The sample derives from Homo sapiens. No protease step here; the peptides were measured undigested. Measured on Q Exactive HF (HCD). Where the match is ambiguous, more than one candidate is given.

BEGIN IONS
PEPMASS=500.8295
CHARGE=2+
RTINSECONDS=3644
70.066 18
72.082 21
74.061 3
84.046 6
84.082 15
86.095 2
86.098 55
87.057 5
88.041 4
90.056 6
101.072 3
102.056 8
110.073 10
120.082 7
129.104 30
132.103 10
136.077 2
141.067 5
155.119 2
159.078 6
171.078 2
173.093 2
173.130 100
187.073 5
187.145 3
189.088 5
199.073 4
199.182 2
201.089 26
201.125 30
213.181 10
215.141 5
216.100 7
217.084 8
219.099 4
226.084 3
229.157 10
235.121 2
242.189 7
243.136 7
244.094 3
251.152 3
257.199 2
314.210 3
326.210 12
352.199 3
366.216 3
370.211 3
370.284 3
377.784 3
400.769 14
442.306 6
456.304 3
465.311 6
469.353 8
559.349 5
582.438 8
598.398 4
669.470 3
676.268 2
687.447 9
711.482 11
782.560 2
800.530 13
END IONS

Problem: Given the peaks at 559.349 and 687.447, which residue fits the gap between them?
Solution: Taking the difference yields 128.098, in agreement with lysine (K), residue mass 128.095.

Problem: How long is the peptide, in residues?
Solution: Residue count: 9.

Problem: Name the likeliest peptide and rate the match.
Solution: SILKKVLEA
Confidence: almost certain, 99%

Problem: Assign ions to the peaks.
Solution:
imm V: 72.082
imm E-H2O: 84.046
imm K-NH3: 84.082
imm L/I: 86.098
y1+: 90.056
imm E: 102.056
a2+: 173.130
y2-H2O+: 201.089
b2+: 201.125
internal-LE-CO: 215.141
y2+: 219.099
internal-LK: 242.189
internal-LE: 243.136
internal-KK: 257.199
b3+: 314.210
internal-LKK: 370.284
y7++: 400.769
b4+: 442.306
b8++: 456.304
internal-LKKV: 469.353
y5+: 559.349
b6+: 669.470
y6+: 687.447
b7+: 782.560
y7+: 800.530

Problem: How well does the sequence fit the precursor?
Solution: Calculation gives m/z 500.8237, hence an error of +11.6 ppm.

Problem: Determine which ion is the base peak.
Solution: The peak at m/z 173.130 is a2+: the first 2 residues (SI), charge 1+, minus CO.